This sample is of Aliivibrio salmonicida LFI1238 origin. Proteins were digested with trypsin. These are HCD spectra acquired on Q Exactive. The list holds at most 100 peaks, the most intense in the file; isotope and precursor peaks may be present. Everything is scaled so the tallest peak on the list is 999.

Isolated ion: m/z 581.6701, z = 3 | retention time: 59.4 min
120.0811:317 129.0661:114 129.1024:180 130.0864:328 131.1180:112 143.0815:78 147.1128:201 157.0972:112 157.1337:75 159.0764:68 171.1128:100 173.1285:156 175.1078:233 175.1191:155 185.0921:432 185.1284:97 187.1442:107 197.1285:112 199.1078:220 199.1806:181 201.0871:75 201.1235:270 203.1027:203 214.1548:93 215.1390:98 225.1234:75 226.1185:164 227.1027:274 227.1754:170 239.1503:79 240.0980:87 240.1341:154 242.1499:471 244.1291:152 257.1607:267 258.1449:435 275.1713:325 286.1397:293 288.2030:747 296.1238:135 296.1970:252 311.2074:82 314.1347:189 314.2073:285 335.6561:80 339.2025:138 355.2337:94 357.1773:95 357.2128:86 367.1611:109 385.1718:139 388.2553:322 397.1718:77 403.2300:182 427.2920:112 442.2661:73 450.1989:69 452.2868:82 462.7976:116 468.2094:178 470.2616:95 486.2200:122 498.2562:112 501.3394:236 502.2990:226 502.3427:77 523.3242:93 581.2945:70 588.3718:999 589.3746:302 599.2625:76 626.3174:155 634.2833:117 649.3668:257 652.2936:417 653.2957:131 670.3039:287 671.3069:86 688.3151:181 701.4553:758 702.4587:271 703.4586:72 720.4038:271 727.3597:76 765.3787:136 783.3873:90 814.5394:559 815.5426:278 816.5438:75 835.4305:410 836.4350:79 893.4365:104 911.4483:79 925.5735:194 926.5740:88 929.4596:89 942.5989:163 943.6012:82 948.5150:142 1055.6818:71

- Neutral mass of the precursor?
  1741.988 Da, where the mass equals 3 times (m/z − 1.00728).

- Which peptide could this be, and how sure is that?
  TTTPESALQLLSLLQK
How sure: almost certain, 99%

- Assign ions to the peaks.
  147.1128 -> y1 | 275.1713 -> y2 | 388.2553 -> y3 | 501.3394 -> y4 | 588.3718 -> y5 | 701.4553 -> y6 | 814.5394 -> y7 | 942.5989 -> y8 | 1055.6818 -> y9 | 203.1027 -> b2 | 688.3151 -> b7 | 929.4596 -> b9 | 129.1024 -> y1-18 | 130.0864 -> y1-17 | 257.1607 -> y2-18 | 258.1449 -> y2-17 | 925.5735 -> y8-17 | 462.7976 -> y8-18(2+) | 185.0921 -> b2-18 | 286.1397 -> b3-18 | 599.2625 -> b6-18 | 670.3039 -> b7-18 | 783.3873 -> b8-18 | 911.4483 -> b9-18 | 175.1078 -> a2 | 296.1238 -> PES-18 internal | 296.1970 -> LLS-18 internal | 314.1347 -> PES internal | 314.2073 -> LLS internal | 355.2337 -> LQL internal | 385.1718 -> PESA internal | 427.2920 -> LLSL internal | 442.2661 -> QLLS internal | 498.2562 -> PESAL internal | 626.3174 -> PESALQ internal | 502.3427 -> y4+i | 589.3746 -> y5+i | 671.3069 -> b7-18+i | 702.4587 -> y6+i | 703.4586 -> y6+2i | 815.5426 -> y7+i | 816.5438 -> y7+2i | 926.5740 -> y8-17+i | 943.6012 -> y8+i
Probably mixed in: AATILAEQLDAFVDLR, 3+, precursor 582.65. Ions: 143.0815 -> b2 | 175.1191 -> y1 | 244.1291 -> b3 | 288.2030 -> y2 | 357.2128 -> b4 | 403.2300 -> y3 | 502.2990 -> y4 | 649.3668 -> y5 | 720.4038 -> y6 | 835.4305 -> y7 | 948.5150 -> y8